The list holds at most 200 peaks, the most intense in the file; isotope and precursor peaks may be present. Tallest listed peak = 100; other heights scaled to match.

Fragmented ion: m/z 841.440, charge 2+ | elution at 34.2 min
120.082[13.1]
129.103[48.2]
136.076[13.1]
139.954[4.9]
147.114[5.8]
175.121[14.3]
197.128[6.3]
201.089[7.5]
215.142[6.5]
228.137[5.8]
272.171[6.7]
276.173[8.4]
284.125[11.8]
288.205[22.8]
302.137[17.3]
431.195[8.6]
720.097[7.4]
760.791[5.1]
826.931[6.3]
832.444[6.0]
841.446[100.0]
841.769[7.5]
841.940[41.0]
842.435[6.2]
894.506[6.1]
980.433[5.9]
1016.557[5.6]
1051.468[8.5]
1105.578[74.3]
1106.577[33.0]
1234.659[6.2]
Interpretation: AETFKPDLVFMDIR, high, 90%
Modifications: none
Molecular formula: C77H120N18O22S
Share of listed intensity explained: 69%
Cleavages seen: 5 of 13
Source protein: Stage 0 sporulation protein A homolog (DEACI_0415, A0A8S0W6N8)
Precursor neutral mass: 1680.865 Da
Order not fixed by the main ion series: A1-E2, F4-K5, P6-D12
Explained peaks:
175.121,y1
288.205,y2
1105.578,y9
201.089,b2
302.137,b3
284.125,b3-H2O
431.195,b4-H2O
841.446,precursor++
276.173,internal FK
120.082,Imm-F
841.940,precursor++ M+1
842.435,precursor++ M+2
1106.577,y9 M+1

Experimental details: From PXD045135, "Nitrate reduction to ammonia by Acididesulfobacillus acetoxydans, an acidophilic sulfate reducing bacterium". The sample derives from Acididesulfobacillus acetoxydans. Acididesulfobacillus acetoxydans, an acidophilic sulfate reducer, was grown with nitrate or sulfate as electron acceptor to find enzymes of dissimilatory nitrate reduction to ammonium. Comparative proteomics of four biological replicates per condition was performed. Experimental condition: strain: DSM 29876; material: cells; medium: anoxic basal medium with glycerol and yeast extract; time: mid-exponential phase; treatment: nitrate as electron acceptor (20 mM nitrate). The peptides come from proteins digested with trypsin. Spectra were acquired by HCD fragmentation; the instrument was Orbitrap Exploris 480.